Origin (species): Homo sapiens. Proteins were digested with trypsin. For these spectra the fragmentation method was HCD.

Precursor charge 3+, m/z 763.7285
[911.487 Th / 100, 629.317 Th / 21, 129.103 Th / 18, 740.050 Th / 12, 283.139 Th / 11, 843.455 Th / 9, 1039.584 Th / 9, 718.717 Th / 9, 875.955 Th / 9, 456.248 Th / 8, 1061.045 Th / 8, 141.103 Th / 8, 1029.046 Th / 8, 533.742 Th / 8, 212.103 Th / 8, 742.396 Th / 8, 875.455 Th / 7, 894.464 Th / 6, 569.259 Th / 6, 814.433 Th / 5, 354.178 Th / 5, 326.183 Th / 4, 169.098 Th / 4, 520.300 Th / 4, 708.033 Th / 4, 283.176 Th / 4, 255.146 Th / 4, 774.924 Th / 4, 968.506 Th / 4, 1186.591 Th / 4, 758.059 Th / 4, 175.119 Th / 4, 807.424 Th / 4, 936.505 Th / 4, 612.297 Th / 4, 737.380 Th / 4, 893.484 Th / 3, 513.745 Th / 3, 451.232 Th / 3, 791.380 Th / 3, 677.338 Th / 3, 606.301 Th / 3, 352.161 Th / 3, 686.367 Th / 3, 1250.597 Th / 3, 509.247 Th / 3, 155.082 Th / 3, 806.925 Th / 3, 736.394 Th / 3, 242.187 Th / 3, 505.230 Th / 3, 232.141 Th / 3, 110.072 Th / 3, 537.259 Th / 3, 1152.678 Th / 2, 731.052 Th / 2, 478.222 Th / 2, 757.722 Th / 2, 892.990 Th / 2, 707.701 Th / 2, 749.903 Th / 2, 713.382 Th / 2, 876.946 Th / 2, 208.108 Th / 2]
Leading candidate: APGGASVHNAM[Oxidation]QLKPGKPNGWR
Match probability: 0.99
Modified residues: oxidation on M11
Monoisotopic mass: 2288.1597 Da
Bonds covered: 14 of 21
Source protein: ADP-ribosylhydrolase ARH1 (ADPRH, P54922)
Location: 98-119
Peak annotations: immonium H = 110.072, a2 = 141.103, int(PG) = 155.082, b2 = 169.098, y1 = 175.119, b3-H2O = 208.108, int(PN) = 212.103, int(LK) = 242.187, a4 = 255.146, b4 = 283.139, int(KPG) = 283.176, a5 = 326.183, b5 = 354.178, y8++ = 456.248, b11++ = 505.230, y9++ = 520.300, b12++ = 569.259, y5 = 629.317, b8 = 677.338, y20+++ = 707.701, y20+++ isotope = 708.033, y21+++ = 740.050, p-CH4SO+++ = 742.396, y13++ = 749.903, p-H2O+++ = 757.722, p-NH3+++ = 758.059, y14-CH4SO++ = 774.924, b9 = 791.380, y14++ = 806.925, y14++ isotope = 807.424, y7 = 814.433, y15-CH4SO++ = 843.455, y15++ = 875.455, y15++ isotope = 875.955, y8-NH3 = 894.464, y8 = 911.487, y17-CH4SO++ = 936.505, y17++ = 968.506, y20-CH4SO++ = 1029.046, y9 = 1039.584, y20++ = 1061.045, b13 = 1250.597